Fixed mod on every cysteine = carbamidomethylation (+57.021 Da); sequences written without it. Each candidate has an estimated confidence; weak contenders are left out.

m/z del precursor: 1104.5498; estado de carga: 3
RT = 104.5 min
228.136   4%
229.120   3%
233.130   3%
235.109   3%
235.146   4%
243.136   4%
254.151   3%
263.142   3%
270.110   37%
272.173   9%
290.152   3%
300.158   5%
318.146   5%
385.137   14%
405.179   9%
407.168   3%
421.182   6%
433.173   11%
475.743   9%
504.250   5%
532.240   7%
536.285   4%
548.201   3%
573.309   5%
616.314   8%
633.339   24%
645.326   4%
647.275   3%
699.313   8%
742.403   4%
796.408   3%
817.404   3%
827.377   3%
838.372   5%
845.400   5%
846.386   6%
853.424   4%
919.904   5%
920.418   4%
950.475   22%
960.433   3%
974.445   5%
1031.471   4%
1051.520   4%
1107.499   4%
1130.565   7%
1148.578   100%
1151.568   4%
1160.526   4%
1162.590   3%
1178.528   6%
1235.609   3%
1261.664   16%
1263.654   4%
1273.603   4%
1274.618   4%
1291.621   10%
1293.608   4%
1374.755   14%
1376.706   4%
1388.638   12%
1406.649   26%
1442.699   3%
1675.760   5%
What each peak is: 536.285 (y4) | 633.339 (y5) | 796.408 (y6) | 853.424 (y7) | 950.475 (y8) | 475.743 (y8++) | 1051.520 (y9) | 1148.578 (y10) | 1261.664 (y11) | 1374.755 (y12) | 300.158 (b3) | 845.400 (b7) | 974.445 (b8) | 1031.471 (b9) | 1178.528 (b10) | 1291.621 (b11) | 1406.649 (b12) | 1675.760 (b15) | 838.372 (b15++) | 919.904 (b16++) | 616.314 (y5-NH3) | 1130.565 (y10-H2O) | 827.377 (b7-H2O) | 1160.526 (b10-H2O) | 1273.603 (b11-H2O) | 1388.638 (b12-H2O) | 960.433 (b17-H2O++) | 817.404 (a7) | 229.120 (int(ID)) | 235.146 (int(YV-CO)) | 263.142 (int(YV)) | 270.110 (int(DPG)) | 318.146 (int(PGY)) | 385.137 (int(DPGD)) | 433.173 (int(PGDY)) | 532.240 (int(PGDYV)) | 645.326 (int(PGDYVI))
Best hit: EGIFNFHEGFIDPGDYVIIPTPGYPPYTR, probability 99%
Modifications: none; Theoretical neutral mass: 3310.5975 Da; Mass error: +9.1 ppm; Explained intensity: 78%; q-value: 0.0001; Source protein: LL-diaminopimelate aminotransferase (dapC, Q1Q3U7); Residues: 105-133; Species: Kuenenia stuttgartiensis

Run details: Species listed for the study: Candidatus Kuenenia stuttgartensis and Candidatus Brocadia sapporoensis. Digestion: trypsin. Mass spectrometer: Q Exactive. Fragmentation method: HCD.